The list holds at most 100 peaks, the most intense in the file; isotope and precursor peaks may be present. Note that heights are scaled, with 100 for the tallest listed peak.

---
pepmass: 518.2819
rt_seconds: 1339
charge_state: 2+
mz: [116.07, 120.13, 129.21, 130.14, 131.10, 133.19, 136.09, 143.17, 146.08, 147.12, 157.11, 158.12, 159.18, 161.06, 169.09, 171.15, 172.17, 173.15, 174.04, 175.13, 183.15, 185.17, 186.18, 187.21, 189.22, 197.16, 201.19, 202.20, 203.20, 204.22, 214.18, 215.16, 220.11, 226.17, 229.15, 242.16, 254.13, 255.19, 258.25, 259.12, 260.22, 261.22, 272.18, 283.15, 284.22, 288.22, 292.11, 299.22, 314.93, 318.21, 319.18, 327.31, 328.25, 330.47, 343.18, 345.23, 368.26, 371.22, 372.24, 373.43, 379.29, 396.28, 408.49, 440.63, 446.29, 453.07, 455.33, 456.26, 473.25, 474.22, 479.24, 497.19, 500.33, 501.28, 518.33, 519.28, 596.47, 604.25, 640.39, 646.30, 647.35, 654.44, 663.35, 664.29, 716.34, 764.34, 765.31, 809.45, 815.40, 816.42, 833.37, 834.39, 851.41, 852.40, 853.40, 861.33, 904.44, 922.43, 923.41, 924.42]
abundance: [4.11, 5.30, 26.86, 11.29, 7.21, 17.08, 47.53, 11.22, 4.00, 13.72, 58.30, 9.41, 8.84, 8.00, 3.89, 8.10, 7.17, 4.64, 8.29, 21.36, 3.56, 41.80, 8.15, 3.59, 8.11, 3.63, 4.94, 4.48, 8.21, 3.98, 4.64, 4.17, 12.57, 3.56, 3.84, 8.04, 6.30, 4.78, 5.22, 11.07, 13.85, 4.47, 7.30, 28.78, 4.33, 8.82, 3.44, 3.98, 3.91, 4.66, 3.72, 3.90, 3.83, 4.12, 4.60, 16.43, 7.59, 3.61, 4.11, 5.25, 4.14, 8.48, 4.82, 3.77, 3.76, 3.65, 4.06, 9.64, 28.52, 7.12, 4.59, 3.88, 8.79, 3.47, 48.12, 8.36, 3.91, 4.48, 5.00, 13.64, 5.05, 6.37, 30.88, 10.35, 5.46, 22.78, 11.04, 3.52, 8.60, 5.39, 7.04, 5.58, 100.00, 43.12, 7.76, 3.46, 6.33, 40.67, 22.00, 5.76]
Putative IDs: {"LASTW[Trp->Kynurenin]QGIR": "90%"}
Formula: C45H74N14O14 | Intensity explained: 46% | Source protein: Transaldolase B (talB, P0A871) | Protein positions: 133-141 | Observed mass: 1034.549 Da | Residues whose order the peaks leave open: none
Matched peaks: a2 or y1-H2O at 157.11, y1 at 175.13, b2 at 185.17, b3-H2O at 254.13, b3 at 272.18, y2 at 288.22, y3 at 345.23, y4-NH3 at 456.26, y4 at 473.25, y4 iso1 at 474.22, y5-NH3 at 646.30, y5-NH3 iso1 at 647.35, y5 at 663.35, y5 iso1 at 664.29, y6 at 764.34, y6 iso1 at 765.31, y7 at 851.41, y7 iso1 at 852.40, b8 at 861.33, y8-H2O at 904.44, y8 at 922.43, y8 iso1 at 923.41

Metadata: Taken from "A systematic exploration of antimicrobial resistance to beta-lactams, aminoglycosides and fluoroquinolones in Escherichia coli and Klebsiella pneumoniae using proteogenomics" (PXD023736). Biological source: Escherichia coli. Sample details: material: cell pellet; medium: Mueller-Hinton II broth; time: overnight culture. Peptides were produced with trypsin as the protease. Acquisition details: instrument Orbitrap Fusion Lumos, fragmentation HCD. Low-resolution MS/MS; allow 0.5 m/z on fragment masses.